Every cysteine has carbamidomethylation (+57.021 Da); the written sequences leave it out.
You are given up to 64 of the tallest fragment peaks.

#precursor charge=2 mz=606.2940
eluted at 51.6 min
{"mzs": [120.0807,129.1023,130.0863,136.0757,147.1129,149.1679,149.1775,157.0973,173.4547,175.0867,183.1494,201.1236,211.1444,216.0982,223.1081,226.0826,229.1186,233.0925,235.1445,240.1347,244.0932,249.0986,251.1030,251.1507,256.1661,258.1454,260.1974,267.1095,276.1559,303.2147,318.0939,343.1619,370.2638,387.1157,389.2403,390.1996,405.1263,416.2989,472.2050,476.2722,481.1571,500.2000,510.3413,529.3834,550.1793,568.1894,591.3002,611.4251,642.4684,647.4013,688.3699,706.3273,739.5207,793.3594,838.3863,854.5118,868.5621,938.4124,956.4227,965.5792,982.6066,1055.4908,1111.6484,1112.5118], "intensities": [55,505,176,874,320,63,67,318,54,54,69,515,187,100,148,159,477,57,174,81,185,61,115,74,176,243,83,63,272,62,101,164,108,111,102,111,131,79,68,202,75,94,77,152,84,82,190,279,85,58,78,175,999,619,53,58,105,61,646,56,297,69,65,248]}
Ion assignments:
147.1129	y1
276.1559	y2
389.2403	y3
476.2722	y4
591.3002	y5
706.3273	y6
793.3594	y7
956.4227	y8
1055.4908	y9
1112.5118	y10
157.0973	b2
256.1661	b3
130.0863	y1-NH3
258.1454	y2-H2O
938.4124	y8-H2O
129.1023	a2
201.1236	int. SI
223.1081	int. YS-CO
233.0925	int. YS-H2O
251.1030	int. YS
318.0939	int. SDD
405.1263	int. SDDS
481.1571	int. YSDD
136.0757	Imm-Y
Possible sequences:
* VGVYSDDSIEK [near certain, 99%]
Modified residues: none; Error: +1.4 ppm; Share of listed intensity explained: 54%; Bond coverage: 10 of 10; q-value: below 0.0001; Protein: Polysaccharide deacetylase (HMPREF0397_0556, D5RBH1); Residues the ladder does not order: none
Probable co-eluting peptide: VENEPIIIRK [z=2] - b2 229.1186, y2 303.2147, b3 343.1619, y3 416.2989, b4 472.2050, y4 529.3834, y5 642.4684, y6 739.5207, y7 868.5621, y8 982.6066, y9 1111.6484

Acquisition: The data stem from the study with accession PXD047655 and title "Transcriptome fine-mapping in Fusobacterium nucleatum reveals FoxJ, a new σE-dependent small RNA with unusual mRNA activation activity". Species: Fusobacterium nucleatum subsp. nucleatum ATCC 23726. Sample details: strain: ATCC 23726; material: cells; genome: NZ_CP028109.1. Cleaved with trypsin. Which instrument and fragmentation? Orbitrap Fusion and HCD.